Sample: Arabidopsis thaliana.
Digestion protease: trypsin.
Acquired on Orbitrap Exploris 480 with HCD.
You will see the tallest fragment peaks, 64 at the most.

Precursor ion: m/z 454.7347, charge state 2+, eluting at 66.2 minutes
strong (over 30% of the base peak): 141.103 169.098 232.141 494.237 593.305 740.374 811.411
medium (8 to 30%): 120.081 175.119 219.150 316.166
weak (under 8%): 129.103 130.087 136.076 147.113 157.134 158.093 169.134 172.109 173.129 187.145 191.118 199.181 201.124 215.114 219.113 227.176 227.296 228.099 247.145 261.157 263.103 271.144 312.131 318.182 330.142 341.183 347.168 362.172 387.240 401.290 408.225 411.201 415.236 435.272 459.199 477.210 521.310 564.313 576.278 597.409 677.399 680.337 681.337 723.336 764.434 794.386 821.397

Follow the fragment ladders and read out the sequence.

The precursor's neutral mass is 907.455 Da, given m/z 454.7347 and charge 2+.

The y-ion series, read from the C-terminus, with a start of 19.018 (water plus a proton):
y1 175.119: +156.101 = R
y2 232.141: +57.022 = G
y3 347.168: +115.027 = D
y4 494.237: +147.069 = F
y5 593.305: +99.068 = V
y6 740.374: +147.069 = F
y7 811.411: +71.037 = A
MH+ - last y ion: 97.05 = P

b ladder, read from the N-terminal end, beginning with a proton (1.007):
b2 169.098: +168.091 = a mass that would fit A + P
b3 316.166: +147.068 = F
b4 415.236: +99.070 = V

The matching sequence is PAFVFDGR, which has a calculated mass of 907.455 Da.

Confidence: 99%
Interpreted peaks: imm. F 120.081; a2 141.103; y1-NH3 158.093; b2 169.098; y1 175.119; int AF-CO 191.118; y2-NH3 215.114; int AF 219.113; int FV-CO 219.150; y2 232.141; int FV 247.145; int FD 263.103; b3 316.166; int AFV 318.182; y3-NH3 330.142; y3 347.168; int VFD 362.172; a4 387.240; b4 415.236; y4-NH3 477.210; y4 494.237; y5-NH3 576.278; y5 593.305; y6 740.374; y7-NH3 794.386; y7 811.411